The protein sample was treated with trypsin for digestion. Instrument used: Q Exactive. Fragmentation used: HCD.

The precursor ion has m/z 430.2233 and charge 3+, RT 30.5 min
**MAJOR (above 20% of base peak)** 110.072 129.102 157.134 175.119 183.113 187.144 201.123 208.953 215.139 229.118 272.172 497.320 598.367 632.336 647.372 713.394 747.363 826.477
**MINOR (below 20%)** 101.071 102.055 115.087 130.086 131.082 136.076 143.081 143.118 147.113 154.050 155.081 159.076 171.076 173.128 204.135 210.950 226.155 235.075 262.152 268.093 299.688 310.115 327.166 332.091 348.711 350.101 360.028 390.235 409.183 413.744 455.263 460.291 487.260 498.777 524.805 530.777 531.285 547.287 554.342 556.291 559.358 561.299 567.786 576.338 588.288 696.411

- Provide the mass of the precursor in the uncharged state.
  1287.648 Da [(m/z − 1.00728) × 3].

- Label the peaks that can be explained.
  175.119 y1, 272.172 y2, 497.320 y4, 598.367 y5, 299.688 y5²⁺, 713.394 y6, 826.477 y7, 413.744 y7²⁺, 487.260 y8²⁺, 530.777 y9²⁺, 588.288 y10²⁺, 229.118 b2, 455.263 y8-CH4SO²⁺, 498.777 y9-CH4SO²⁺, 556.291 y10-CH4SO²⁺, 201.123 a2, 332.091 int. DSM[+15.9949]-H2O, 350.101 int. DSM[+15.9949]

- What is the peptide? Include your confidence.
    LDSM[+15.9949]LDTPKPR (0.99)

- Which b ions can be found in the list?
  b2.

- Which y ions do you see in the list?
  y1, y2, y4, y5, y6, y7, y8, y9 and y10.

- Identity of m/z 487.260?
  m/z 487.260 represents y8²⁺, namely the last 8 residues (MLDTPKPR), charge 2+.